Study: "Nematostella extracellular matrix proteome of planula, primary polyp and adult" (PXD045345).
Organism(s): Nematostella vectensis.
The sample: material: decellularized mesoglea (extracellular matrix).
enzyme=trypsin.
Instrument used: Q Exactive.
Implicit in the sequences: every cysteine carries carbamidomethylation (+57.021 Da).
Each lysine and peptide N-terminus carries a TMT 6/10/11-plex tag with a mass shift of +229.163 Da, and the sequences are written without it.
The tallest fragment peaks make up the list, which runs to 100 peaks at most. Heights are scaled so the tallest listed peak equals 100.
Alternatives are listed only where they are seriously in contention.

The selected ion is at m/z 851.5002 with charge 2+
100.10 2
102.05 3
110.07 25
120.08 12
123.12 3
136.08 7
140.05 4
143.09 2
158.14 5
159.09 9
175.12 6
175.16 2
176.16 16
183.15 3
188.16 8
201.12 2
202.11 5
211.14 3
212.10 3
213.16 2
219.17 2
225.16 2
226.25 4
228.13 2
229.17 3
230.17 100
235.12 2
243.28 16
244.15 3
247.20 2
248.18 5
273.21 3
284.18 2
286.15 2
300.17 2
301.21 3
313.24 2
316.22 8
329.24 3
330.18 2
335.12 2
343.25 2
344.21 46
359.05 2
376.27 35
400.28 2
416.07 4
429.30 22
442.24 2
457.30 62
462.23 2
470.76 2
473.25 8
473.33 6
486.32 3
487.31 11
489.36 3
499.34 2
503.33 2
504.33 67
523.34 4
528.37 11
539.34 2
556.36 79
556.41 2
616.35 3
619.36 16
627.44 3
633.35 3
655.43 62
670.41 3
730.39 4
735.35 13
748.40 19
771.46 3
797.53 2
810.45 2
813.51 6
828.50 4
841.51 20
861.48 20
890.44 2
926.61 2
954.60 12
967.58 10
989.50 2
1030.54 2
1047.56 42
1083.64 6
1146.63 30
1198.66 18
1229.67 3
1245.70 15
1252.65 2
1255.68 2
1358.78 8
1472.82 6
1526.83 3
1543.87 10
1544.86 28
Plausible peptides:
1. NLVVWLEDQK [99%]
Formula: C73[13C]8H130N16[15N]2O21
Calculated monoisotopic mass: 1700.9867 Da
Error: -0.5 ppm
Backbone bonds with an ion: 9 of 9
Protein match: RNA transcription, translation and transport factor protein (NEMVEDRAFT_v1g99348, A7RZT2)
Precursor neutral mass: 1700.986 Da
Order not shown by the fragments: none
Fragment matches: 102.05 immonium E; 159.09 immonium W; 213.16 LV internal; 230.17 cleaved tag; 286.15 VW internal; 300.17 WL internal; 316.22 a1; 344.21 b1; 376.27 y1; 429.30 a2; 457.30 b2; 486.32 y2-H2O; 487.31 y2-NH3; 504.33 y2; 528.37 a3; 539.34 b3-NH3; 556.36 b3; 619.36 y3; 627.44 a4; 655.43 b4; 730.39 y4-H2O; 748.40 y4; 813.51 a5; 841.51 b5; 861.48 y5; 954.60 b6; 1030.54 y6-NH3; 1047.56 y6; 1083.64 b7; 1146.63 y7; 1198.66 b8; 1245.70 y8; 1358.78 y9